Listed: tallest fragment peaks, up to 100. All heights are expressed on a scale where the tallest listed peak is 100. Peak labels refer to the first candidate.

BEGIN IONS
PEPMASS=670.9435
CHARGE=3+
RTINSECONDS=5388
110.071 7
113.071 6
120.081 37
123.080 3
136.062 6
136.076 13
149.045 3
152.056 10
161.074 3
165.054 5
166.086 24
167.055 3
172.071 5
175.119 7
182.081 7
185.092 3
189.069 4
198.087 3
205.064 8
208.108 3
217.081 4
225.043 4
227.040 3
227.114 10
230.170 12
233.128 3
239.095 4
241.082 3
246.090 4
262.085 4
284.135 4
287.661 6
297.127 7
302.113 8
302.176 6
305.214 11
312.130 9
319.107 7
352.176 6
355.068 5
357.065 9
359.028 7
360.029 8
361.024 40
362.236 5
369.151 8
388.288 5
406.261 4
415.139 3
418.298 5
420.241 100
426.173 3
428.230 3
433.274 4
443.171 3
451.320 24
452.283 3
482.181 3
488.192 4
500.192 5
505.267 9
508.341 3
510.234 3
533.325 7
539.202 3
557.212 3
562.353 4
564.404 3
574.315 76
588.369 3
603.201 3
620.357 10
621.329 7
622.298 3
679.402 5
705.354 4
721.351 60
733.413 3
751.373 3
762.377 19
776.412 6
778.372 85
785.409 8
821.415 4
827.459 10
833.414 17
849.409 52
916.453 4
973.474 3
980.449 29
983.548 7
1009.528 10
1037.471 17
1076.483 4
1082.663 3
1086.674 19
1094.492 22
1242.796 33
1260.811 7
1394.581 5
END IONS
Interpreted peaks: {"166.086": "y(1)", "297.127": "y(2)", "420.241": "b(1)", "574.315": "b(3)", "721.351": "b(4)", "778.372": "b(5)", "849.409": "b(6)", "980.449": "b(7)", "1037.471": "b(8)", "1094.492": "b(9)", "785.409": "b(6)-CH4SO", "916.453": "b(7)-CH4SO", "973.474": "b(8)-CH4SO", "1076.483": "b(9)-H2O", "1394.581": "b(13)-H2O", "821.415": "a(6)", "161.074": "int(MG-CO)", "172.071": "int(GGG)", "189.069": "int(MG)", "205.064": "int(GM(+15.99))", "246.090": "int(MGG)", "262.085": "int(GM(+15.99)G)", "319.107": "int(GGM(+15.99)G)", "120.081": "imm(F)", "305.214": "cleaved tag"}
Plausible peptides:
1) (+304.21)-DPGM(+15.99)GAMGGM(+15.99)GGGMGGGMF [toss-up]
2) (+304.21)-DPGM(+15.99)GAMGGMGGGM(+15.99)GGGMF [long shot]
3) (+304.21)-DPGMGAM(+15.99)GGM(+15.99)GGGMGGGMF [long shot]
4) (+304.21)-DPGMGAM(+15.99)GGMGGGM(+15.99)GGGMF [long shot]
From protein: 60 kDa heat shock protein, mitochondrial (Hspd1, P63038)
Residues: 555-573
Organism: Mus musculus

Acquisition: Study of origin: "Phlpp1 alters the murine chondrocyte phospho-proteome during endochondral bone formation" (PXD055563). The sample comes from Mus musculus. Sample conditions: material: chondrocytes; extract: phosphopeptide enriched (Fe-NTA); fraction: 09. Digestion of the proteins employed trypsin. The instrument in this experiment was Orbitrap Fusion Lumos.